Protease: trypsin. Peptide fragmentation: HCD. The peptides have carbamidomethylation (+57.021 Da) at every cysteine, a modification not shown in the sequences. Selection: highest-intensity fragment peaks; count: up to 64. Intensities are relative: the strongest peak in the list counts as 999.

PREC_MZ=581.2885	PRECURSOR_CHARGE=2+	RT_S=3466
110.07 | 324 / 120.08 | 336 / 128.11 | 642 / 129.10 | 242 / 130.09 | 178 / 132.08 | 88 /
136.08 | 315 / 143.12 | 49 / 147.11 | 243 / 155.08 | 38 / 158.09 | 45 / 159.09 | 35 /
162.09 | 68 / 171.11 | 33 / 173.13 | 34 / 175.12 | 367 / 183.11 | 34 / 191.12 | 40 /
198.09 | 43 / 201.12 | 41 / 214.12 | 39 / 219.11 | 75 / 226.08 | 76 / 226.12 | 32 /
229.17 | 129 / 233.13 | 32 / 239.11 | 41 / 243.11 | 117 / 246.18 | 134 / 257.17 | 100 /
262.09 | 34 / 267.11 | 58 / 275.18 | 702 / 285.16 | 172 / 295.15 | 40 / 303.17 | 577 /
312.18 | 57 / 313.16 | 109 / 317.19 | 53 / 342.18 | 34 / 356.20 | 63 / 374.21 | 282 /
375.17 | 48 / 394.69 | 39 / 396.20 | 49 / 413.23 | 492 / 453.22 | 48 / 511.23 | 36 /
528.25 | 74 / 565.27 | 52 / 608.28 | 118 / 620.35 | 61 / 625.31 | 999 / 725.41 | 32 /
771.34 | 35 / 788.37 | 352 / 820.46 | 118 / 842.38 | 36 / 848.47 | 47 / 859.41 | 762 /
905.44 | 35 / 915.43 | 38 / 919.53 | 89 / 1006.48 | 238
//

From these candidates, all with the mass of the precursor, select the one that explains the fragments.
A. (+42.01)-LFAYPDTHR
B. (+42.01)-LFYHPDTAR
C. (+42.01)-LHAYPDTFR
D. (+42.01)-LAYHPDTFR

(+42.01)-LFAYPDTHR, option A. Matched b and y fragment ions: 12 for A, 4 for B, 2 for C and 2 for D.

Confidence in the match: secure
Fragment ions:
ion	m/z
imm. H	110.07
imm. F	120.08
a1	128.11
imm. Y	136.08
y1-NH3	158.09
y1	175.12
internal-FA-CO	191.12
internal-FA	219.11
internal-TH	239.11
a2	275.18
b2-H2O	285.16
y2-NH3	295.15
b2	303.17
y2	312.18
y5++	313.16
b3-H2O	356.20
b3	374.21
y6++	394.69
y3-NH3	396.20
y3	413.23
y4-NH3	511.23
y4	528.25
y5-NH3	608.28
y5	625.31
y6-NH3	771.34
y6	788.37
y7-NH3	842.38
y7	859.41
y8	1006.48